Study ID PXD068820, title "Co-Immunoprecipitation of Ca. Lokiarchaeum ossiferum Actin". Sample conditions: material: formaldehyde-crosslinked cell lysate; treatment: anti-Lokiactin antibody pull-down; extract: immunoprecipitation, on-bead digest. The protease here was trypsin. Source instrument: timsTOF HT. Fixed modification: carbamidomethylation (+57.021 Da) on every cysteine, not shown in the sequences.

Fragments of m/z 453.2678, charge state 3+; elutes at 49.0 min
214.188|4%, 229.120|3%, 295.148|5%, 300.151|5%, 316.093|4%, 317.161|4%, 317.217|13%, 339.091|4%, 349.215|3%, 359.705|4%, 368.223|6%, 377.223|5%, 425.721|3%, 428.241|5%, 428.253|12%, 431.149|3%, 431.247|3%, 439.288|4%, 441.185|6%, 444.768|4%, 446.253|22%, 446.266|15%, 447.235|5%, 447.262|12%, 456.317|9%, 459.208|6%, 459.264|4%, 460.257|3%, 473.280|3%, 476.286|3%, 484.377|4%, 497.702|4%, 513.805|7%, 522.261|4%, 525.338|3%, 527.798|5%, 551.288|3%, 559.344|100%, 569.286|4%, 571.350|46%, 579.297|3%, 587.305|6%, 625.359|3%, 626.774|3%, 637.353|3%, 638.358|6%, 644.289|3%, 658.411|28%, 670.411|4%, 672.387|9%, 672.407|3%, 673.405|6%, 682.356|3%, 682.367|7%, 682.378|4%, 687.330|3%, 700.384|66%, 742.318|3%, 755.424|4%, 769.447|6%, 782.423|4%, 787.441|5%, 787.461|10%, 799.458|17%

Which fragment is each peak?
ion	m/z
y3	317.217
y4	446.266
y5	559.344
y6	658.411
y7	787.461
b4	456.317
b5	571.350
b6	700.384
b7	799.458
y4-18	428.253
y7-18	769.447
b4-17	439.288
b6-18	682.378
b7-17	782.423
a2	214.188
a6	672.387
parent-18^3	447.262
ID internal	229.120
TIDE internal	459.208

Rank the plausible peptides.
KITIDEVIEGIK 0.99